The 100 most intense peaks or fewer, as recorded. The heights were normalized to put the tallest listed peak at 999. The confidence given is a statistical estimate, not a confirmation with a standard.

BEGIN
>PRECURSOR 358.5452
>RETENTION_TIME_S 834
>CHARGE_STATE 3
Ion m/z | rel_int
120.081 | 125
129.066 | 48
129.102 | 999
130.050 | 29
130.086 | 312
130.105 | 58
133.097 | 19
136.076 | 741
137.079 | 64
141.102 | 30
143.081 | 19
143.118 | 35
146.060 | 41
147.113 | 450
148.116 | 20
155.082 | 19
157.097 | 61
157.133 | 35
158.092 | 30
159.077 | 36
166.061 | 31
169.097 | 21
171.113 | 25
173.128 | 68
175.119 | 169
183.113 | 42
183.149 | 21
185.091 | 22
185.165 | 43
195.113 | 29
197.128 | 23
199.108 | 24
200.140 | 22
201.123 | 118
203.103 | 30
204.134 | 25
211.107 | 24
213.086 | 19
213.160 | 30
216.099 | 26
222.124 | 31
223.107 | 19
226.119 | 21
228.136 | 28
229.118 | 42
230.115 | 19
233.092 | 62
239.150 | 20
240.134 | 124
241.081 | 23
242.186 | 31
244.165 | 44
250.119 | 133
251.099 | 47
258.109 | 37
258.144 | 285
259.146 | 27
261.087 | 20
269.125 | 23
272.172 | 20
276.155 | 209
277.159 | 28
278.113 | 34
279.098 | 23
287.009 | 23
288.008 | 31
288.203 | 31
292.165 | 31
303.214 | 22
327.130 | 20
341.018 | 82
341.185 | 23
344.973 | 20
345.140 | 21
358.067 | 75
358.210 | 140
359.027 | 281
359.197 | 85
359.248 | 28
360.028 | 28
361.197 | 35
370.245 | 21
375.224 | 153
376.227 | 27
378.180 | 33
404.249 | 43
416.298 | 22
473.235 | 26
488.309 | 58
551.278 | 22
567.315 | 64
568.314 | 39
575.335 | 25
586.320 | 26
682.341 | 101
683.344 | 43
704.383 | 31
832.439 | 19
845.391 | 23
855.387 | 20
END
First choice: LKQESLVEK
Conf.: tentative
Alternatives: LKQESIVEK - tentative
Observed mass: 1072.614 Da
Fragment ions (top candidate): [(129.102, "y1-18"), (147.113, "y1"), (130.086, "y1-17"), (258.144, "y2-18"), (276.155, "y2"), (375.224, "y3"), (488.309, "y4"), (130.105, "y1-18 13C"), (242.186, "b2"), (704.383, "y6"), (277.159, "y2 13C"), (259.146, "y2-18 13C"), (376.227, "y3 13C"), (473.235, "KQES internal"), (586.320, "b5"), (575.335, "y5"), (370.245, "b3"), (345.140, "QES internal"), (327.130, "QES-18 internal"), (148.116, "y1 13C"), (832.439, "y7")]

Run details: The protease used was trypsin. Fragmentation: HCD; instrument: Q Exactive HF.